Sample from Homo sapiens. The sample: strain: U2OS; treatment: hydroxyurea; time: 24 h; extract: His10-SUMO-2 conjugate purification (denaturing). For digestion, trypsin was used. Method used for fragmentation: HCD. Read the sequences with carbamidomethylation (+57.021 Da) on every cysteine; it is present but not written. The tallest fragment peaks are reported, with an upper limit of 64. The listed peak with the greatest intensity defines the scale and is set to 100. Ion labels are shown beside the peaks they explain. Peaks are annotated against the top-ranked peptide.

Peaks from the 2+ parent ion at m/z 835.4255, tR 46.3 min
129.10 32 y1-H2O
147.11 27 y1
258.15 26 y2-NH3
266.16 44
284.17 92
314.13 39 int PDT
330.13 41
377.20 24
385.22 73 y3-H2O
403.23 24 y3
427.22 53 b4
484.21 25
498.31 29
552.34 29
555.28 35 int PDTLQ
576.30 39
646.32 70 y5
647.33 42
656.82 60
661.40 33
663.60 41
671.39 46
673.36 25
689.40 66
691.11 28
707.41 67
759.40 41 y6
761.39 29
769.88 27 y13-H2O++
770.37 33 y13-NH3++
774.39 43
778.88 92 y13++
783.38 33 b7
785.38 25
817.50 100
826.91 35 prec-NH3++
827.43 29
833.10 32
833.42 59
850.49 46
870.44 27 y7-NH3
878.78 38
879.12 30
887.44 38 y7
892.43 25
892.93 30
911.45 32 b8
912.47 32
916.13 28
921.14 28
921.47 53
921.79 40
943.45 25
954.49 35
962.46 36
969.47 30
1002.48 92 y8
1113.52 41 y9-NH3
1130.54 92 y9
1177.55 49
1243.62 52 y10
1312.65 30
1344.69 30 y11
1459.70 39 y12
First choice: IPDTLQDQLNEQQK, high, 99%
Mass error: +2.7 ppm; Matched intensity: 40%; Cleavages seen: 11 of 13; Protein's organism: Homo sapiens